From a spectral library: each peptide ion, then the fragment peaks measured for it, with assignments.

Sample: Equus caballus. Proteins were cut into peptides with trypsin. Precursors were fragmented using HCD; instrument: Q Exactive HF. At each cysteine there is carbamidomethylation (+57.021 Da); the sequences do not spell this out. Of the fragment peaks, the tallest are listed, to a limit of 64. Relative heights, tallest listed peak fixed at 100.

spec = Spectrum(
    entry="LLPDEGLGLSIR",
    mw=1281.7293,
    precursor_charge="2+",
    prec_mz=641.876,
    masses=[101.072, 102.056, 110.072, 120.082, 129.103, 130.087, 133.044, 136.076, 141.103, 143.119, 147.114, 159.113, 171.114, 171.150, 173.130, 175.121, 183.150, 185.093, 185.165, 186.125, 187.109, 199.145, 199.181, 200.140, 201.125, 213.088, 214.119, 227.176, 242.115, 249.161, 270.182, 277.155, 285.158, 288.204, 292.132, 300.156, 314.137, 342.131, 375.238, 381.141, 399.153, 453.727, 484.242, 488.321, 512.239, 519.785, 528.790, 545.343, 632.377, 658.428, 673.332, 706.439, 715.449, 719.407, 737.396, 826.485, 836.466, 842.447, 844.492, 851.432, 906.448, 941.512, 959.519, 1056.573],
    heights=[4, 8, 8, 14, 8, 7, 5, 37, 4, 16, 6, 4, 16, 4, 7, 22, 6, 23, 3, 13, 4, 4, 66, 5, 7, 45, 8, 18, 4, 18, 5, 15, 7, 4, 4, 7, 4, 21, 14, 4, 11, 5, 15, 7, 8, 9, 100, 50, 5, 14, 11, 12, 42, 15, 8, 5, 5, 5, 52, 7, 6, 4, 55, 79],
    assignment=["", "immonium E", "", "", "", "", "", "", "", "internal GL-28", "", "", "internal GL", "", "internal LS-28", "y1", "", "internal PD-28", "", "", "", "", "a2", "", "internal LS", "internal PD", "", "b2", "", "", "", "", "", "y2", "", "internal EGL", "", "internal PDE", "y3", "", "internal PDEG", "", "", "y4", "internal PDEGL", "y10-18^2+", "y10^2+", "y5", "", "y6", "", "", "y7", "", "", "y8-18", "", "", "y8", "", "", "y9-18", "y9", "y10"]
)
Posterior probability: 99%

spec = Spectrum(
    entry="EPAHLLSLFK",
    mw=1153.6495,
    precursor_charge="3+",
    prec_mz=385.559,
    masses=[84.045, 84.082, 86.097, 101.108, 102.056, 110.072, 120.082, 129.103, 130.087, 147.114, 166.062, 173.129, 175.120, 181.095, 181.111, 192.077, 193.140, 199.182, 201.124, 209.103, 223.156, 233.165, 247.654, 251.151, 252.670, 276.172, 294.183, 296.198, 306.156, 308.185, 314.209, 322.189, 342.544, 348.192, 365.701, 389.195, 399.237, 407.268, 417.190, 419.242, 429.267, 447.268, 464.786, 494.299, 502.279, 504.293, 530.274, 543.364, 607.383, 615.365, 643.358, 712.376, 720.467, 730.393],
    heights=[10, 13, 100, 2, 3, 11, 27, 19, 11, 25, 1, 13, 1, 8, 3, 2, 2, 2, 12, 8, 2, 3, 1, 3, 1, 4, 36, 2, 2, 1, 1, 4, 1, 1, 1, 14, 1, 7, 46, 1, 4, 1, 3, 25, 20, 2, 32, 1, 4, 1, 4, 3, 4, 1],
    assignment=["immonium E-18", "immonium K-17", "immonium L/I", "immonium K", "a1", "immonium H", "immonium F", "y1-18", "y1-17", "y1", "", "internal LS-28", "", "", "", "", "", "", "internal LS", "internal AH", "internal HL-28", "", "y4^2+", "internal HL", "", "y2-18", "y2", "internal LLS-18", "internal PAH", "", "internal LLS", "internal AHL", "y9^3+", "internal SLF", "b7-18^2+", "", "", "y3", "b4-18", "internal PAHL", "y7^2+", "", "y8^2+", "y4", "", "", "b5-18", "", "y5", "", "b6-18", "", "y6", "b7-18"]
)
Posterior probability: 99%